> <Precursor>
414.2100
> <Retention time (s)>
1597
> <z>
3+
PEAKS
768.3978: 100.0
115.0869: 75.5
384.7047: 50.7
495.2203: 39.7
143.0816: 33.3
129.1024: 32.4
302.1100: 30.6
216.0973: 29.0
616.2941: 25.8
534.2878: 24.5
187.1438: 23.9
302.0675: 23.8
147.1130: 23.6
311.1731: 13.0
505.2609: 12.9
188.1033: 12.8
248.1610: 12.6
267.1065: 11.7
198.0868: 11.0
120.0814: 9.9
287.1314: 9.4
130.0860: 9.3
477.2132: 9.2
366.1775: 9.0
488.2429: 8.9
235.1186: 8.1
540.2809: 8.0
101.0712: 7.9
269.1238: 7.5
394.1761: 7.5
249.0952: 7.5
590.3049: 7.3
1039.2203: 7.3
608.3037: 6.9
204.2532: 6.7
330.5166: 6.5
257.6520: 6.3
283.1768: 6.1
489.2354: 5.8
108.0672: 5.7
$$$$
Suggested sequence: EHVEIQQETK
Probability: 0.99
Other possibilities: -
Modifications: none; Chemical formula: C52H85N15O20; Calculated monoisotopic mass: 1239.6095 Da; Precursor error: -1.1 ppm; Share of listed intensity explained: 28%; Protein: Protein translocase subunit SecA (secA, A0A3Q8C8Y9); Residues: 341-350; Species: Liquorilactobacillus hordei; Precursor neutral mass: 1239.608 Da; Stretches of unproven order: E1-H2, Q7-E8
Peaks accounted for:
ion	m/z
b4	495.2203
y1-H2O	129.1024
y5-NH3	616.2941
y1	147.1130
y4	505.2609
y2	248.1610
b2	267.1065
y1-NH3	130.0860
b4-H2O	477.2132
b3	366.1775
imm Q	101.0712
b2-H2O	249.0952
b5	608.3037

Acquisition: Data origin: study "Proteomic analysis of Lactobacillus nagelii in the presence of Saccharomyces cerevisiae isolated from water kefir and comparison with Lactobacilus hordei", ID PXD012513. Recorded for this sample: organism: Liquorilactobacillus hordei; strain: TMW 1.1822; material: whole culture cells; treatment: none (single culture); time: 10 hour; medium: water kefir medium. Protein digestion was performed with trypsin. The fragmentation method was HCD, and the measurements were made on Q Exactive HF.